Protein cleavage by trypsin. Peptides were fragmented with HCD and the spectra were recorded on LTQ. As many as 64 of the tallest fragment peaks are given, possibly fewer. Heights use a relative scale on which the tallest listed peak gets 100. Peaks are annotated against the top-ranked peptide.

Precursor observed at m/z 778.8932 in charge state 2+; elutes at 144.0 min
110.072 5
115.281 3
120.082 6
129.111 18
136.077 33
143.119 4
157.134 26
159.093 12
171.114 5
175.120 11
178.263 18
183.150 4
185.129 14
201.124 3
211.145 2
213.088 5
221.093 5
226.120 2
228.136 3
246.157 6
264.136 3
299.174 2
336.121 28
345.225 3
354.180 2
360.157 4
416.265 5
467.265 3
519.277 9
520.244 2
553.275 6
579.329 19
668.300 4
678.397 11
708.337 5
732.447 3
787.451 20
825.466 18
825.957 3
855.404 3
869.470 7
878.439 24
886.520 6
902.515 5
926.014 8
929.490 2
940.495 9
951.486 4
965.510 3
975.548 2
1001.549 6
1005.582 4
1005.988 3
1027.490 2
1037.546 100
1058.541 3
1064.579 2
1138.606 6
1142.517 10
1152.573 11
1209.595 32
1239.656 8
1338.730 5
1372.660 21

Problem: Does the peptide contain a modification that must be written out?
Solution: Negative.

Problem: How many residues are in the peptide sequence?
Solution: 14 residues.

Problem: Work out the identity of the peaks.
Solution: 120.082 imm. F, 136.077 imm. Y, 143.119 int AV-CO, 157.134 a2, 171.114 int AV, 175.120 y1, 185.129 b2, 213.088 int DP, 221.093 int YG, 246.157 y2, 336.121 int YGD, 345.225 y3, 360.157 int PDF, 416.265 y4, 519.277 y9(2+), 520.244 b5, 579.329 y5, 678.397 y6, 825.466 y7, 940.495 y8, 1037.546 y9, 1152.573 y10, 1209.595 y11, 1372.660 y12

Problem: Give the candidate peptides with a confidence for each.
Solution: AIYGDPDFVYAVAR
Match probability: 0.99
Next best: none close

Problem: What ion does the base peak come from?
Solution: Peak at m/z 1037.546, assigned y9: the last 9 residues (PDFVYAVAR), charge 1+.

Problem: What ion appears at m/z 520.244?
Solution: The m/z 520.244 peak is b5, meaning the first 5 residues (AIYGD), charge 1+.